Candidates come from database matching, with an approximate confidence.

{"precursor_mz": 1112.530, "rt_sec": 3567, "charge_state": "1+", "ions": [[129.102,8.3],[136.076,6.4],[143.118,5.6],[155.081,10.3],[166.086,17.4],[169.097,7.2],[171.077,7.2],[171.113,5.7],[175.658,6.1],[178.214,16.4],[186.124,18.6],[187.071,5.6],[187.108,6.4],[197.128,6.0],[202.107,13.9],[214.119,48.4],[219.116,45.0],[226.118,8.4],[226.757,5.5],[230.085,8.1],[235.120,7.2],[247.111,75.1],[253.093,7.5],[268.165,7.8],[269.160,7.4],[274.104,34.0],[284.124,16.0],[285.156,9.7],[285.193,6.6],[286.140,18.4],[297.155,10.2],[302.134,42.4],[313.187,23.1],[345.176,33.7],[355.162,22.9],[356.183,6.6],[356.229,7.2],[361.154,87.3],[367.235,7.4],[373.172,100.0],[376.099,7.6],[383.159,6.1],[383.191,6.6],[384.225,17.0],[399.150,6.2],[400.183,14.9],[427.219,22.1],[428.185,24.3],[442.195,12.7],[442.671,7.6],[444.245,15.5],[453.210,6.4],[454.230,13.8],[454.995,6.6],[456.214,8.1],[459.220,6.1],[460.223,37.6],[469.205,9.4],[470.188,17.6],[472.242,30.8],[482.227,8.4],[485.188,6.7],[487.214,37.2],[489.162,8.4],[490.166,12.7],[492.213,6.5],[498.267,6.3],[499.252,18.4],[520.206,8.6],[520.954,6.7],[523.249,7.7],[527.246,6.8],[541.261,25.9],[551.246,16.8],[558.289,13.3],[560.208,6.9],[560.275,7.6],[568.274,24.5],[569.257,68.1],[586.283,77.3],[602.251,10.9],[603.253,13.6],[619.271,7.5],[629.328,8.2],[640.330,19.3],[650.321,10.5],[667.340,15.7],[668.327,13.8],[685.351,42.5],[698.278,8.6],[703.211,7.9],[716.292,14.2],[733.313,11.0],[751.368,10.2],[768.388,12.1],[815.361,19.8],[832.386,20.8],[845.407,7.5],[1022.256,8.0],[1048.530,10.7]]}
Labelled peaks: 428.19 is y3 +M(ox)VY, 187.11 is b2 +VS, 302.13 is b3 +D, 373.17 is b4 +A, 472.24 is b5 +V, 586.28 is b6 +N, 685.35 is b7 +V, 832.39 is b8 +M(ox), 454.23 is b5-18, 568.27 is b6-18, 569.26 is b6-17, 667.34 is b7-18, 668.33 is b7-17, 768.39 is b8-64, 815.36 is b8-17, 345.18 is a4, 444.25 is a5, 558.29 is a6, 1048.53 is prec-64, 274.10 is int. SDA, 285.16 is int. AVN, 286.14 is int. DAV, 313.19 is int. VNV, 361.15 is int. NVM(ox), 384.23 is int. AVNV, 400.18 is int. DAVN, 460.22 is int. VNVM(ox), 136.08 is Imm-Y
Proposed sequence: VSDAVNVM(ox)VY
Certainty: 99%
Alternatives: -
Calculated monoisotopic mass: 1111.5220 Da
Matched intensity: 49%
Bond coverage: 7 of 9
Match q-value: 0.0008
From protein: Lysine-specific demethylase 3B (KDM3B, Q7LBC6)
Stretches of unproven order: V1-S2, V9-Y10

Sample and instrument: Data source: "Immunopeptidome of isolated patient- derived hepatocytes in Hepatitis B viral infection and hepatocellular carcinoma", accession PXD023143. Sampled organism(s): Homo sapiens. Conditions of this sample: extract: HLA-I bound peptides (immunoprecipitation). Enzyme field: none; sample not digested. The measurements used Orbitrap Fusion Lumos as the mass spectrometer and HCD for fragmentation.